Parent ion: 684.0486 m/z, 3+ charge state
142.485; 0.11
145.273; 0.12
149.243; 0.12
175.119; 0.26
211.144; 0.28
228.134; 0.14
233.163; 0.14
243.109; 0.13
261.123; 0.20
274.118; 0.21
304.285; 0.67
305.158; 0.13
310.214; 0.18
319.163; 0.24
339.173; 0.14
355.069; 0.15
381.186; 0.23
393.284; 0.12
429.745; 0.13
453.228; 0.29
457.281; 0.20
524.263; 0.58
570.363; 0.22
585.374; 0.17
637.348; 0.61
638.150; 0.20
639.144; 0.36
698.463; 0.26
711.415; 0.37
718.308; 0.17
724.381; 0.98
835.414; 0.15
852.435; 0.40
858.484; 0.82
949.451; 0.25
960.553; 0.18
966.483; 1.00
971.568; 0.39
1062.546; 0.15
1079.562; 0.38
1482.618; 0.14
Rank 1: SWKPLVFILNQSLAMFR (prob. 0.99)
Modified residues: none
Calculated mass: 2049.1234 Da
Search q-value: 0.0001
Protein's organism: Toxoplasma gondii
Neutral mass: 2049.124 Da
Order taken from the database: S1-W2, K3-V6, M15-F16
Peak labels: y1 = 175.119, int. PL = 211.144, int. LN = 228.134, int. NQ = 243.109, b2 = 274.118, y2-NH3 = 305.158, int. PLV = 310.214, b7^2+ = 429.745, y3 = 453.228, int. PLVF = 457.281, y4 = 524.263, int. PLVFI = 570.363, y5 = 637.348, b6 = 711.415, y6 = 724.381, y7-NH3 = 835.414, y7 = 852.435, b7 = 858.484, y8-NH3 = 949.451, y8 = 966.483, b8 = 971.568, y9-NH3 = 1062.546, y9 = 1079.562

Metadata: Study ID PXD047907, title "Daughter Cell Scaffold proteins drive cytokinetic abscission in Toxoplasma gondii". This one is from Toxoplasma gondii GT1. Experimental condition: material: tachyzoites. The enzyme used for digestion was trypsin. Recorded on Q Exactive.